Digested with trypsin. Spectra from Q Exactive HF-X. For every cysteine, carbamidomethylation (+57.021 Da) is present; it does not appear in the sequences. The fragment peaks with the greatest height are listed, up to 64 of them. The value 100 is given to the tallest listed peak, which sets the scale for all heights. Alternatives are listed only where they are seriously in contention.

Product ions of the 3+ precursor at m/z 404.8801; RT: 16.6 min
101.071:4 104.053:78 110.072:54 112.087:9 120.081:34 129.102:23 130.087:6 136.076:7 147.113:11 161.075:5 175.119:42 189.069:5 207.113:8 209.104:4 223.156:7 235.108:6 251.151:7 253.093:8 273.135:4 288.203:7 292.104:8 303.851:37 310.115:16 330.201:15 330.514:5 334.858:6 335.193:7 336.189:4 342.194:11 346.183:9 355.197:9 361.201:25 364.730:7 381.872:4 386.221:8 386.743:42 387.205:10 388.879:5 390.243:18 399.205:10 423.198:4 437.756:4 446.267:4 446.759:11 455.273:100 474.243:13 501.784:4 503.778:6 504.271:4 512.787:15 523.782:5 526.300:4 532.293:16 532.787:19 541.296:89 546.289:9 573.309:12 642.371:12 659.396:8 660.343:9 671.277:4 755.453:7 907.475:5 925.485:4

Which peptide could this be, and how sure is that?
  MGDHLTNLRR 99%

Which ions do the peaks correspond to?
104.053  immonium M
110.072  immonium H
112.087  immonium R-NH3
161.075  a2
175.119  y1
189.069  b2
223.156  int HL-CO
251.151  int HL
253.093  int DH
303.851  y7+++
310.115  int GDH
330.201  y5++
342.194  y8+++
361.201  y9+++
386.743  y6++
399.205  precursor-NH3+++
423.198  int GDHL
446.267  y7-H2O++
446.759  y7-NH3++
455.273  y7++
503.778  y8-H2O++
504.271  y8-NH3++
512.787  y8++
532.293  y9-H2O++
532.787  y9-NH3++
541.296  y9++
642.371  y5-NH3
659.396  y5
755.453  y6-NH3